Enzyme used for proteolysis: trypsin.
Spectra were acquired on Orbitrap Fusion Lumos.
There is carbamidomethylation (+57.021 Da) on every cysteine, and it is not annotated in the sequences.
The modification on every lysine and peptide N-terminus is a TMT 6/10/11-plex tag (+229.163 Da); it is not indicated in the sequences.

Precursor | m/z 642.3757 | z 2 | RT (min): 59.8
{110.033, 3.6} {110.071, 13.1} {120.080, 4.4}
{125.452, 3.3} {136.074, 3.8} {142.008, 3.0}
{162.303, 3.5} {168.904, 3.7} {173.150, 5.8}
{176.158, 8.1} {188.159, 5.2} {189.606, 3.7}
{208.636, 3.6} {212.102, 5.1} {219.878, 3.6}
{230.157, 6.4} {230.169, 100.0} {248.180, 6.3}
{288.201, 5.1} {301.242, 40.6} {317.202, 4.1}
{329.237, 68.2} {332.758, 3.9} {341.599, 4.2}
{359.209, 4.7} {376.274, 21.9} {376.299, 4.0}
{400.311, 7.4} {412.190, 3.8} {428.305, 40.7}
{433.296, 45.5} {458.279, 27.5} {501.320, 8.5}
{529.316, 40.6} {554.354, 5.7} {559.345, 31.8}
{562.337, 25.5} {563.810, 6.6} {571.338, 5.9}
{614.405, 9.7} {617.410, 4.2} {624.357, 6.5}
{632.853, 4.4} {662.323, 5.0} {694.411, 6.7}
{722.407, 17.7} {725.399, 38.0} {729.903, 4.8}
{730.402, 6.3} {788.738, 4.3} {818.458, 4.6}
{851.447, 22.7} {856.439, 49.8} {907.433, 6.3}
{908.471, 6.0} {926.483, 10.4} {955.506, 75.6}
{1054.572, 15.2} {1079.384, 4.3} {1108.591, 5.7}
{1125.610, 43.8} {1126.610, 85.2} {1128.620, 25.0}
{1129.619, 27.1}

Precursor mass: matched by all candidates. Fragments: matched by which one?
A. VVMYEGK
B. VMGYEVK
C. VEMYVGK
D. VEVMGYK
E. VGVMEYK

VVMYEGK, listed as A.

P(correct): 99%
Matched peaks:
230.169,cleaved tag
955.506,y(6)
329.237,b(1)
856.439,y(5)
433.296,y(2)
428.305,b(2)
301.242,a(1)
725.399,y(4)
559.345,b(3)
562.337,y(3)
851.447,b(5)
376.274,y(1)
722.407,b(4)
400.311,a(2)
694.411,a(4)
908.471,b(6)
136.074,imm. Y